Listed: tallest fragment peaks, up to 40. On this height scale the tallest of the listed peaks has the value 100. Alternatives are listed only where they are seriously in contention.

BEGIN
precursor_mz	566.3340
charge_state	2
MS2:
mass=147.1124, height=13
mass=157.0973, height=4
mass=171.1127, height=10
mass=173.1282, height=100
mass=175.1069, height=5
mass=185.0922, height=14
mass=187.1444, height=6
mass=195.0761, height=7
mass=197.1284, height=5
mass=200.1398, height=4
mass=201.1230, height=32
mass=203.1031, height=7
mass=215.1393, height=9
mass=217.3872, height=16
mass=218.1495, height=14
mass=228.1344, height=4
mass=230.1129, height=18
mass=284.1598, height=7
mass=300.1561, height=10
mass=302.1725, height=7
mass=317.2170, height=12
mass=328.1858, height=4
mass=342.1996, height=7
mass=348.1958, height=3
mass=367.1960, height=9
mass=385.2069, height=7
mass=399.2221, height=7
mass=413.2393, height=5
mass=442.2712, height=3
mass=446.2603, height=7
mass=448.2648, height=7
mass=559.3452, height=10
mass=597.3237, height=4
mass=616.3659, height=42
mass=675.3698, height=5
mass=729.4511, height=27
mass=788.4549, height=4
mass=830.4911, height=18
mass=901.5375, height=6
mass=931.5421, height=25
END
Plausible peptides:
1. SLTTLGLEVAK	99%
Mods: none | Elemental formula: C50H90N12O17 | Calculated monoisotopic mass: 1130.6547 Da | Protein match: Lamina-associated polypeptide 2, isoform alpha (TMPO, P42166) | Precursor neutral mass: 1130.653 Da | Residues whose order the peaks leave open: S1-L2
Assigned peaks: 147.11 is y1+, 171.11 is internal LG, 173.13 is a2+, 175.11 is internal TT-CO, 185.09 is internal TT-H2O, 187.14 is internal LT-CO, 197.13 is internal LT-H2O, 200.14 is y2-H2O+, 201.12 is b2+, 203.10 is internal TT, 215.14 is internal LT, 218.15 is y2+, 284.16 is b3-H2O+, 300.16 is internal GLE, 302.17 is b3+, 317.22 is y3+, 342.20 is internal LEV, 385.21 is b4-H2O+, 399.22 is internal GLEV, 413.24 is internal LGLE, 446.26 is y4+, 559.35 is y5+, 616.37 is y6+, 729.45 is y7+, 830.49 is y8+, 931.54 is y9+

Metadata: Sample species: Homo sapiens. Sample conditions: material: cells; extract: streptavidin pull-down of biotinylated proteins. The proteins had been digested by trypsin. Mass spectrometer: Q Exactive HF. Processing: isotope clusters collapsed and converted to charge 1; other peaks left as measured.